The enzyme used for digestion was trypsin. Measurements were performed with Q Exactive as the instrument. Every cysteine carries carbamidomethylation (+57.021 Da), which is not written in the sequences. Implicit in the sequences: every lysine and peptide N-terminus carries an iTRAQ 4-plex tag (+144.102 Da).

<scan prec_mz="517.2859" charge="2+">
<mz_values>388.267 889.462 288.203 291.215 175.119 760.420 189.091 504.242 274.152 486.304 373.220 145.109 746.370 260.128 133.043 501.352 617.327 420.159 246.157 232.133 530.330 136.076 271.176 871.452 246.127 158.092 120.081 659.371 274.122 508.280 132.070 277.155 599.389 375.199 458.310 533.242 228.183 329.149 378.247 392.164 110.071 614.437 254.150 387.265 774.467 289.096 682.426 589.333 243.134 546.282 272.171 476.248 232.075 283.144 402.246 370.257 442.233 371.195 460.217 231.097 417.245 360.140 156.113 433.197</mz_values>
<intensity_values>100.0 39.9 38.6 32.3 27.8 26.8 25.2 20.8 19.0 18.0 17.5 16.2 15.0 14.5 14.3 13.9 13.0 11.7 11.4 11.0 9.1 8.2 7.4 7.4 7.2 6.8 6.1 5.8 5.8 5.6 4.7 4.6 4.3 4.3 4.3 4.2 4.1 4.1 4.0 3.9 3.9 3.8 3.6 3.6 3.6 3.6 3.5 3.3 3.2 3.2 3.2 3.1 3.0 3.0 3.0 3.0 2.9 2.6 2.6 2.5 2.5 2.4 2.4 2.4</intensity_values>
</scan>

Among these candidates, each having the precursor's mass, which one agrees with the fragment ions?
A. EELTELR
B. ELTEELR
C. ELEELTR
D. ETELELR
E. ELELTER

Select D (ETELELR). b and y ions matched in the spectrum: 7 for A, 8 for B, 3 for C, 11 for D and 3 for E.

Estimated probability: 99%
What each peak is: 175.119 (y1), 288.203 (y2), 417.245 (y3), 530.330 (y4), 659.371 (y5), 760.420 (y6), 274.152 (b1), 375.199 (b2), 504.242 (b3), 617.327 (b4), 746.370 (b5), 158.092 (y1-NH3), 271.176 (y2-NH3), 246.157 (a1), 476.248 (a3), 589.333 (a4), 508.280 (parent-H2O 2+), 145.109 (cleaved tag)